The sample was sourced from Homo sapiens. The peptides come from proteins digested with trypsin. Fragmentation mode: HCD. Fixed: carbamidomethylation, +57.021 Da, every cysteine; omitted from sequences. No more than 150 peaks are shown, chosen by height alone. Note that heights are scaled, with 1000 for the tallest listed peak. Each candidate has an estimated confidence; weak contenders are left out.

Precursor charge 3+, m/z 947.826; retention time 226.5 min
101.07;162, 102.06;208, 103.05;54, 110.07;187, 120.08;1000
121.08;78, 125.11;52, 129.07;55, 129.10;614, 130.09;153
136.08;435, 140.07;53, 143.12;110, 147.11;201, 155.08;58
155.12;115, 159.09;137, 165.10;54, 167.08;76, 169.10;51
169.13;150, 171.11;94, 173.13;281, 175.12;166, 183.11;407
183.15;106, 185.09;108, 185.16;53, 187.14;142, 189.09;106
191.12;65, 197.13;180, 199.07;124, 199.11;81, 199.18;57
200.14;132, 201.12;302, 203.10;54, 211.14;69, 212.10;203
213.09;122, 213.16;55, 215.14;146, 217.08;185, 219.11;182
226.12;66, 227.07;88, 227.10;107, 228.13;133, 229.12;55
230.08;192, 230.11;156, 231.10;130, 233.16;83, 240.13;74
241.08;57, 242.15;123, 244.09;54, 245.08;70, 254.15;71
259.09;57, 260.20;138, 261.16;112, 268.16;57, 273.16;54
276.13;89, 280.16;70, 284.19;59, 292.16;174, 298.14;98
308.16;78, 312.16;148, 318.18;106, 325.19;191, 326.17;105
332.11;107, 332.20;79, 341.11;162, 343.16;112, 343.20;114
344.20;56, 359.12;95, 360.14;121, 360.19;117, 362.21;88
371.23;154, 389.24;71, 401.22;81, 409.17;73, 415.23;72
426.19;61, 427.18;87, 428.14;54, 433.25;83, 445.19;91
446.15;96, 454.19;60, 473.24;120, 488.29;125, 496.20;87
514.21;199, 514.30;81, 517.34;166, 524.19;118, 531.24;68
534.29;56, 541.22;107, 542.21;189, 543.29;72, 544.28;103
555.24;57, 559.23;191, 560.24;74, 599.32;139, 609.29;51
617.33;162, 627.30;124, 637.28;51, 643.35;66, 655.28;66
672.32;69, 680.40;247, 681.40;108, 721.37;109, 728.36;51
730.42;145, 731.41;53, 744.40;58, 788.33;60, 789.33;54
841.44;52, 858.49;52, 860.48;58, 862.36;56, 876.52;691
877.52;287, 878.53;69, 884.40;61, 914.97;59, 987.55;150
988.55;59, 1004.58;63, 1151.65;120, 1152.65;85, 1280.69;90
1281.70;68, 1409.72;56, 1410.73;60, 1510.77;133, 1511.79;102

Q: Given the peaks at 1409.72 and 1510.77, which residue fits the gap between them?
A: The distance between the peaks is 101.05, which fits the residue mass of threonine (T), 101.05.

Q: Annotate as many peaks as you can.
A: 147.11 is y1+ | 260.20 is y2+ | 389.24 is y3+ | 517.34 is y4+ | 680.40 is y5+ | 876.52 is y7+ | 1004.58 is y8+ | 1151.65 is y9+ | 1280.69 is y10+ | 1409.72 is y11+ | 1510.77 is y12+ | 201.12 is b2+ | 445.19 is b4+ | 559.23 is b5+ | 672.32 is b6+ | 129.10 is y1-H2O+ | 130.09 is y1-NH3+ | 371.23 is y3-H2O+ | 987.55 is y8-NH3+ | 183.11 is b2-H2O+ | 312.16 is b3-H2O+ | 427.18 is b4-H2O+ | 541.22 is b5-H2O+ | 542.21 is b5-NH3+ | 655.28 is b6-NH3+ | 884.40 is b8-NH3+ | 173.13 is a2+ | 531.24 is a5+ | 318.18 is int. FAV | 325.19 is int. QPV | 332.11 is int. SEN(+0.98) | 332.20 is int. IFA | 341.11 is int. EN(+0.98)N-H2O | 343.16 is int. N(+0.98)NI | 343.20 is int. IQT | 344.20 is int. TIF-H2O | 359.12 is int. EN(+0.98)N | 360.14 is int. TEE | 360.19 is int. PVY | 362.21 is int. TIF | 433.25 is int. TIFA | 446.15 is int. SEN(+0.98)N | 488.29 is int. PVYK | 534.29 is int. YKEL | 617.33 is int. PVYKE | 730.42 is int. PVYKEL | 101.07 is Imm-Q | 102.06 is Imm-E | 120.08 is Imm-F | 136.08 is Imm-Y | 121.08 is Imm-F 13C | 560.24 is b5+ 13C | 681.40 is y5+ 13C | 877.52 is y7+ 13C | 878.53 is y7+ 13C2 | 988.55 is y8-NH3+ 13C | 1152.65 is y9+ 13C | 1281.70 is y10+ 13C | 1410.73 is y11+ 13C | 1511.79 is y12+ 13C

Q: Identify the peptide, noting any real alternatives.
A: LSEN(+0.98)NIQTIFAVTEEFQPVYKELK
P(correct): 90%
Lower-ranked matches: LSENN(+0.98)IQTIFAVTEEFQPVYKELK 10%
The doubt is over which residue is modified.

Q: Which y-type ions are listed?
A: y1, y2, y3, y4, y5, y7, y8, y9, y10, y11 and y12.